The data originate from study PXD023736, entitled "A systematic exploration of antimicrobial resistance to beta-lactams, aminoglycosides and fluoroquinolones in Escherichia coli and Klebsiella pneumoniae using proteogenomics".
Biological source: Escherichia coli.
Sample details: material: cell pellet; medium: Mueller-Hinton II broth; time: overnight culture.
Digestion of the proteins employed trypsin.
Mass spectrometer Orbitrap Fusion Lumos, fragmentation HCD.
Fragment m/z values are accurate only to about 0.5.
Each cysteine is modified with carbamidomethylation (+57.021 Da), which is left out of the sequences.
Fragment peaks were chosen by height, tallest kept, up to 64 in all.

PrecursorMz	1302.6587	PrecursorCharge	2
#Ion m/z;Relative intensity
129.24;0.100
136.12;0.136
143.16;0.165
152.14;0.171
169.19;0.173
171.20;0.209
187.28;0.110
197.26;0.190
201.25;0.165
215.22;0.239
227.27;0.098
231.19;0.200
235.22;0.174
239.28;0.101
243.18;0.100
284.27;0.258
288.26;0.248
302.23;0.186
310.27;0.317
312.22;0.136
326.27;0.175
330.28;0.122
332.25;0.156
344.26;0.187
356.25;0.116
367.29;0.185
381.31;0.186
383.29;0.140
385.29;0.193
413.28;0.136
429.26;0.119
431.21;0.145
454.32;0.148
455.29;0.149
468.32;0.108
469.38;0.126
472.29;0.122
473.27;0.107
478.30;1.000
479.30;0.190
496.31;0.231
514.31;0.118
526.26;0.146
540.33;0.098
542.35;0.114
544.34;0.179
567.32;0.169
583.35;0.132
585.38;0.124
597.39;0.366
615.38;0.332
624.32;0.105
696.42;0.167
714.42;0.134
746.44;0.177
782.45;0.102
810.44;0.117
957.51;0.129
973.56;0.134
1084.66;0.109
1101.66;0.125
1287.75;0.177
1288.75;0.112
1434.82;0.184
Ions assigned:
y2+: 310.27
y3+: 381.31
y4+: 478.30
y5+: 615.38
y6+: 746.44
y8+: 973.56
y9+: 1101.66
y11+: 1287.75
y12+: 1434.82
b2+: 171.20
b3+: 284.27
b4+: 385.29
b5+: 514.31
b6+: 585.38
b7+: 714.42
y1-H2O+: 129.24
y5-H2O+: 597.39
b4-H2O+: 367.29
b5-H2O+: 496.31
b6-H2O+: 567.32
b7-H2O+: 696.42
a2+: 143.16
imm. Y: 136.12
y4+ iso1: 479.30
y11+ iso1: 1288.75
Peptide candidates:
- GLLTEAELDDIFSVQNLMHPAYK - very strong
Mods: none
Formula: C117H182N28O37S
Calculated monoisotopic mass: 2603.2941 Da
Explained intensity: 50%
Source protein: Aspartate ammonia-lyase (aspA, Q8XDS0)
Residues: 446-468
Organism: Escherichia coli
Neutral mass: 2603.303 Da
Order not fixed by the main ion series: G1-L2, L8-I11, S13-V14, N16-L17, Y22-K23